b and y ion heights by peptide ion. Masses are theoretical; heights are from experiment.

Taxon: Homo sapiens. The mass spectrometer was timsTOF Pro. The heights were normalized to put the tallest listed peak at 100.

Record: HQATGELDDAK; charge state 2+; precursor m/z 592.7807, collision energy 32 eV
```
1) '333.177' '45' [y3]
2) '495.231' '100' [b5]
3) '561.288' '50' [y5]
4) '747.352' '60' [y7]
5) '848.400' '29' [y8]
6) '852.385' '22' [b8]
7) '919.437' '56' [y9]
8) '967.412' '64' [b9]
9) '1038.449' '64' [b10]
10) '1047.495' '81' [y10]
```

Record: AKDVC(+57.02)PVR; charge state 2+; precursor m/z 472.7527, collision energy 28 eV
```
1) '315.166' '49' [b3]
2) '371.240' '45' [y3]
3) '531.271' '47' [y4]
4) '630.339' '100' [y5]
5) '671.318' '70' [b6]
6) '745.366' '87' [y6]
7) '770.387' '42' [b7]
8) '873.461' '35' [y7]
```